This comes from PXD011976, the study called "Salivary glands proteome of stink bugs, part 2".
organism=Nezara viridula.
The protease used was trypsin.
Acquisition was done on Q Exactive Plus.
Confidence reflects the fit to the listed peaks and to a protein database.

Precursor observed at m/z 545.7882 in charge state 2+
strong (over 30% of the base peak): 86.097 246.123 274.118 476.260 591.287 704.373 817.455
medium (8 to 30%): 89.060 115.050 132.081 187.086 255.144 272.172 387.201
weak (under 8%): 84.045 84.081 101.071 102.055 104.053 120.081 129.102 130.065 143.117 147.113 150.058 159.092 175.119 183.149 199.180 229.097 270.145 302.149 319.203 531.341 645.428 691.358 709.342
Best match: SWLLDGFPR
Probability: 99%
Modifications: none | Chemical formula: C52H75N13O13 | Calculated mass: 1089.5607 Da | Precursor mass error: +1.0 ppm | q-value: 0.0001 | Protein match: GTP:AMP phosphotransferase, mitochondrial (Adk3, A0A9P0HKY6) | Protein positions: 83-91 | Stretches of unproven order: S1-W2, G6-F7
Peak assignments:
  86.10 imm(L/I)
  120.08 imm(F)
  159.09 imm(W)
  175.12 y1+
  246.12 a2+
  255.14 y2-NH3+
  272.17 y2+
  274.12 b2+
  302.15 int(GFP)
  387.20 b3+
  476.26 y4+
  591.29 y5+
  704.37 y6+
  817.46 y7+